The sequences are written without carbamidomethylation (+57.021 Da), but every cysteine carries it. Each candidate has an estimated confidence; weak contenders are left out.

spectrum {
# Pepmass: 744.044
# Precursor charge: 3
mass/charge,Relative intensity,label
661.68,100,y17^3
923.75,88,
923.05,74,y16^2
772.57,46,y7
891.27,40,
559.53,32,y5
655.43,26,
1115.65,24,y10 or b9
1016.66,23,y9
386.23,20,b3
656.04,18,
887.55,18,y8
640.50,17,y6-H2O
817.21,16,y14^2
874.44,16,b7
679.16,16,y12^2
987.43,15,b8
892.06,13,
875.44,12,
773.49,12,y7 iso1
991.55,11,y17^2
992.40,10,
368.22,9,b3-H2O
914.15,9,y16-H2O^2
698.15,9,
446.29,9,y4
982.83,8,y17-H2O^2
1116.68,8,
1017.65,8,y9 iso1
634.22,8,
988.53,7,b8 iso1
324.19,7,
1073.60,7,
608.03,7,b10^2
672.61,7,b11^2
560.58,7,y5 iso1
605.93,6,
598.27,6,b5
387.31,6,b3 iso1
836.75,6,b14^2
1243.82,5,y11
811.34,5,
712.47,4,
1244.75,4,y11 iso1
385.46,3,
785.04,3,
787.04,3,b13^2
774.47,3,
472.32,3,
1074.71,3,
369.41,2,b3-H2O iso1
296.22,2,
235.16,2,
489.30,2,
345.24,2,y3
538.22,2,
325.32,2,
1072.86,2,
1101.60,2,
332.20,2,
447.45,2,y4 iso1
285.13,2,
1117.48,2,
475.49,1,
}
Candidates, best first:
#1 TFHPDM(ox)EIKVEDNVLTVAR - 0.99
Modifications: oxidation on M6 | Explained intensity: 65% | Backbone bonds with an ion: 12 of 18 | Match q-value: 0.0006 | Measured neutral mass: 2229.110 Da | Order not fixed by the main ion series: T1-F2, P4-D5, M6-E7, K9-V10, V17-R19

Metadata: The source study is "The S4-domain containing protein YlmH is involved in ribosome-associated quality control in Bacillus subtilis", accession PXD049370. Sampled organism(s): Bacillus subtilis subsp. subtilis str. 168. Digested with trypsin. These spectra were measured on Q Exactive Plus. Expect fragment mass errors of up to 0.5 m/z.